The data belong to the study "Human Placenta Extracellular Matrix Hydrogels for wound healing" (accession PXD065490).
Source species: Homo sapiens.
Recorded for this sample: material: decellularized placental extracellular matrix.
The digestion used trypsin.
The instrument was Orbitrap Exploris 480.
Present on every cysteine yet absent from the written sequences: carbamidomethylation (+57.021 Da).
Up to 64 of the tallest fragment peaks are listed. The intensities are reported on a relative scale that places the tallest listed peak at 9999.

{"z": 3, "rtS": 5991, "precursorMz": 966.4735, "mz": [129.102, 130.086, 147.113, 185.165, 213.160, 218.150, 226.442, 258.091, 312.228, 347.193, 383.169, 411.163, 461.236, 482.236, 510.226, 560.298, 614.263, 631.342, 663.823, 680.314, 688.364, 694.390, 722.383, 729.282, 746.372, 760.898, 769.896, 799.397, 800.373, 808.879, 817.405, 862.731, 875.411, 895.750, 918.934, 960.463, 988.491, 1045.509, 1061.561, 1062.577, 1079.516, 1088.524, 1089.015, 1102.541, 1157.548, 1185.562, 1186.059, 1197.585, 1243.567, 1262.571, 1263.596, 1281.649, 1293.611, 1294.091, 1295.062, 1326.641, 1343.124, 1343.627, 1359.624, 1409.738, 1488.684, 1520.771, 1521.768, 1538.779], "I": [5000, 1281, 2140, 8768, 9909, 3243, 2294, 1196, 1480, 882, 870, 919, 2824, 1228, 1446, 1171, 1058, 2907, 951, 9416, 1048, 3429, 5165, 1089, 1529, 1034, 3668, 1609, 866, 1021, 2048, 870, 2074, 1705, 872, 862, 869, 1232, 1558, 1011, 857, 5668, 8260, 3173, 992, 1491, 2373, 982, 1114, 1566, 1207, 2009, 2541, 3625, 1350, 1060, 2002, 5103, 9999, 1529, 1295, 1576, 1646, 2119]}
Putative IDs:
* IVVTDGHPLEGYKEPCGGLEDAVNEAK | almost certain, 99%
Modified residues: only the fixed ones
Explained intensity: 78%
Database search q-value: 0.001
Source protein: Collagen alpha-1(VI) chain (COL6A1, P12109)
Protein positions: 154-180
Protein's organism: Homo sapiens
Neutral mass: 2896.399 Da
Order not shown by the fragments: I1-V2, T4-D5, G6-H7, P8-E10, G11-Y12
Annotated peaks: 1359.624 y_13; 213.160 b_2; 680.314 y_13++; 185.165 a_2; 1088.524 y_20++; 722.383 b_7; 1343.627 y_25++ isotope; 129.102 y_1-H2O; 769.896 b_14++; 694.390 a_7; 218.150 y_2; 1102.541 y_11; 631.342 y_6; 461.236 y_4; 1186.059 y_22++ isotope; 147.113 y_1; 1538.779 b_14; 875.411 y_8; 1281.649 b_12; 1343.124 y_25++; 895.750 y_25+++; 1521.768 b_14-NH3; 1520.771 b_14-H2O; 1262.571 y_12; 1061.561 b_10; 746.372 y_7; 1409.738 b_13; 1185.562 y_22++; 312.228 b_3; 1488.684 y_14; 130.086 y_1-NH3; 1045.509 y_10; 258.091 internal-PC; 560.298 y_5; 614.263 internal-PCGGLE; 688.364 internal-PLEGYK; 760.898 b_14-H2O++; 808.879 y_15++; 411.163 internal-TDGH; 347.193 y_3; 918.934 y_17++; 862.731 y_24+++; 988.491 y_9; 800.373 y_15-NH3++; 960.463 precursor-H2O+++; 1079.516 y_20-H2O++